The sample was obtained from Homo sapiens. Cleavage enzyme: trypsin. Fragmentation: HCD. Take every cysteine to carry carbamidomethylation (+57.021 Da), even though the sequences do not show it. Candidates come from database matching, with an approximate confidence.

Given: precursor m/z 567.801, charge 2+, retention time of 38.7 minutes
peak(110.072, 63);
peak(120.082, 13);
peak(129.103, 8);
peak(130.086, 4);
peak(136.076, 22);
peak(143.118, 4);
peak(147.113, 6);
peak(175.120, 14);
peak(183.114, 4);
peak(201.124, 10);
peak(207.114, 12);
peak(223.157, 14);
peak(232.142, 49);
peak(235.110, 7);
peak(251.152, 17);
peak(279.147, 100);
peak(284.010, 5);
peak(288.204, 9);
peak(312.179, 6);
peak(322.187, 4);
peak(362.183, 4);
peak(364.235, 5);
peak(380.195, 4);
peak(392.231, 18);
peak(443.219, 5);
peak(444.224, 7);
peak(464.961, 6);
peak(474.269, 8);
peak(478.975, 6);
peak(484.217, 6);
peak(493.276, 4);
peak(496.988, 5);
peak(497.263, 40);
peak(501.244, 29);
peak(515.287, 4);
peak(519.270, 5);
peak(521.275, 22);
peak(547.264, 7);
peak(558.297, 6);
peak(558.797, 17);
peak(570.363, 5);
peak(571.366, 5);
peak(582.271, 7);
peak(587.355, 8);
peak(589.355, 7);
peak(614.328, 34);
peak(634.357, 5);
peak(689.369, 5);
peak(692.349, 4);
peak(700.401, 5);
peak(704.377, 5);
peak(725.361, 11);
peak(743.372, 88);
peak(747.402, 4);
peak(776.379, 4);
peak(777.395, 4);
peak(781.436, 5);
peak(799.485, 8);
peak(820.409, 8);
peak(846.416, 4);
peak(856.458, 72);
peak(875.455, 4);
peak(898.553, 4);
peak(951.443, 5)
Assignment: (+42.01)-VHIEIGPDGR (99%)
Elemental formula: C49H79N15O16; Calculated monoisotopic mass: 1133.5829 Da; Share of listed intensity explained: 68%; Cleavages seen: 8 of 9; Measured neutral mass: 1133.587 Da
Fragment assignments:
  110.072 imm H
  175.120 y1
  232.142 y2
  251.152 a2
  279.147 b2
  362.183 int HIE-H2O
  364.235 a3
  380.195 int HIE
  392.231 b3
  444.224 y4
  484.217 y5-NH3
  493.276 a4
  497.263 y9(2+)
  501.244 y5
  521.275 b4
  558.797 parent-H2O(2+)
  614.328 y6
  634.357 b5
  725.361 y7-H2O
  743.372 y7
  856.458 y8